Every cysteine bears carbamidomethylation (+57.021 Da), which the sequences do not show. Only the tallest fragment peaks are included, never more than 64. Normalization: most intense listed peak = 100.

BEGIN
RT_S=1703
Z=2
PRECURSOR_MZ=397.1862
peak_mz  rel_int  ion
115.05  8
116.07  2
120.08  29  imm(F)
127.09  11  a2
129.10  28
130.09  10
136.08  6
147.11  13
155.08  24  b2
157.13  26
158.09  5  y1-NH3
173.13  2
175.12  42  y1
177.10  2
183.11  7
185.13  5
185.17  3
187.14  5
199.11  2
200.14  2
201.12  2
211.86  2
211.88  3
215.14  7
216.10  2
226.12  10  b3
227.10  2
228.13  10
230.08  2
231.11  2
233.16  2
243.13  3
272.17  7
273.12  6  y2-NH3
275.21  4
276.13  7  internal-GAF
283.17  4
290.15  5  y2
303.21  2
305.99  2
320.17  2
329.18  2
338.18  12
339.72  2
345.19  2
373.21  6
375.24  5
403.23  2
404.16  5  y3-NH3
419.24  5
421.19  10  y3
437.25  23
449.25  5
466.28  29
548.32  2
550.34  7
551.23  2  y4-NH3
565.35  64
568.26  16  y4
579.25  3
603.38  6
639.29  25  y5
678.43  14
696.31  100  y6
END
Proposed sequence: PGAFMDR
Chance of being right: 99%
Chemical formula: C34H52N10O10S; Calculated monoisotopic mass: 792.3589 Da; Bonds covered: 6 of 6; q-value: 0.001; Protein's organism: Clostridioides difficile; Observed mass: 792.358 Da; Peptide ends: one end was not made by the enzyme

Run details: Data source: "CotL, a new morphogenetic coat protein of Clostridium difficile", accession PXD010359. The sample was obtained from Clostridioides difficile 630. The study characterises CotL, a spore coat protein of Clostridioides difficile needed for assembly of the spore coat and exosporium. Shotgun proteomics of purified spores was used to identify spore proteins. Only one run, from strain 630 spores, is deposited here. Proteolysis was carried out with trypsin. Spectra were acquired by HCD fragmentation; the instrument was Q Exactive HF.